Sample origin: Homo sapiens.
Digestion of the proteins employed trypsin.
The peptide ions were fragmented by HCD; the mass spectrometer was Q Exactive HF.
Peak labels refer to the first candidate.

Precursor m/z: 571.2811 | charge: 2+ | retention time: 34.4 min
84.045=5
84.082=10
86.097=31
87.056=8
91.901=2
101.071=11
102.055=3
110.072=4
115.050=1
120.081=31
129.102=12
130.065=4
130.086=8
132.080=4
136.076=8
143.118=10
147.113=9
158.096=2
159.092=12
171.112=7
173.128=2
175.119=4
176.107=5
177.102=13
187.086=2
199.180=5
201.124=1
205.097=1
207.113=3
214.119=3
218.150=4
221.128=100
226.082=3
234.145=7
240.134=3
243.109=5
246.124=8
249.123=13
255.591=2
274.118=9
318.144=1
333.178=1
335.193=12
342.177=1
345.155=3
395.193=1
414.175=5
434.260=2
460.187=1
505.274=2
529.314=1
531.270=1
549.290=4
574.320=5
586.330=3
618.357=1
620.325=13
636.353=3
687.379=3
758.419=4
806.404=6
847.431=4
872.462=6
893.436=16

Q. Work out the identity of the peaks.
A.
mz,ion
147.11,y(1) +K
234.15,y(2) +S
335.19,y(3) +T
434.26,y(4) +V
549.29,y(5) +S[Formyl]
620.33,y(6) +A
806.40,y(7) +W
893.44,y(8) +S
249.12,b(2) +TF
129.10,y(1)-H2O
130.09,y(1)-NH3
395.19,y(7)-NH3^2
318.14,b(3)-H2O
221.13,a(2)
173.13,internal VT-CO
201.12,internal VT
246.12,internal SW-CO
274.12,internal SW
345.16,internal SWA
84.08,K-NH3 immonium
120.08,F immonium
159.09,W immonium

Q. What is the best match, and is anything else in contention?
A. TFSWAS[Formyl]VTSK, highly likely, 90%

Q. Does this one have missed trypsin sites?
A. Zero missed sites.